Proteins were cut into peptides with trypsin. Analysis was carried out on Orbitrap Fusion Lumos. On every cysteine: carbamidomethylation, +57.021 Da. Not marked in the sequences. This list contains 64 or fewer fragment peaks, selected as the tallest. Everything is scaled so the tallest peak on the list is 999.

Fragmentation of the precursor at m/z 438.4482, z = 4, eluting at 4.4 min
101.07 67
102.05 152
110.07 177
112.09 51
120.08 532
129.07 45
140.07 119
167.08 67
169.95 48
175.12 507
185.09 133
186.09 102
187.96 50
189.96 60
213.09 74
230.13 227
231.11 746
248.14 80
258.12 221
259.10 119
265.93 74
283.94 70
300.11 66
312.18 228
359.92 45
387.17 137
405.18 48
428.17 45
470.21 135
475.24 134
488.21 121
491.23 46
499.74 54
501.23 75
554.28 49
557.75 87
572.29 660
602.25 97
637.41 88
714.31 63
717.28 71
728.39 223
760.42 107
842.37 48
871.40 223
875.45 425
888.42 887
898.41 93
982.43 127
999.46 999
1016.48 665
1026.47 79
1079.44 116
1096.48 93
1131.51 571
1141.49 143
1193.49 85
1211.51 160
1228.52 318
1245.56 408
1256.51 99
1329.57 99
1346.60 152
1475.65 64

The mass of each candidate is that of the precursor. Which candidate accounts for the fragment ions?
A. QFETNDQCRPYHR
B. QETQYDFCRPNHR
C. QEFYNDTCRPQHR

A - QFETNDQCRPYHR. b and y ions matched in the spectrum: 12 for A, 3 for B and 4 for C.

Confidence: confident, 99%
Ions assigned:
175.12: y1 +R
312.18: y2 +H
475.24: y3 +Y
572.29: y4 +P
728.39: y5 +R
888.42: y6 +C
1016.48: y7 +Q
1131.51: y8 +D
1245.56: y9 +N
1346.60: y10 +T
1475.65: y11 +E
405.18: b3 +QFE
554.28: y4-H2O
871.40: y6-NH3
999.46: y7-NH3
557.75: y8-NH3++
1228.52: y9-NH3
1329.57: y10-NH3
258.12: b2-H2O
259.10: b2-NH3
387.17: b3-H2O
488.21: b4-H2O
602.25: b5-H2O
717.28: b6-H2O
101.07: a1
248.14: a2
102.05: E immonium
110.07: H immonium
112.09: R-NH3 immonium
120.08: F immonium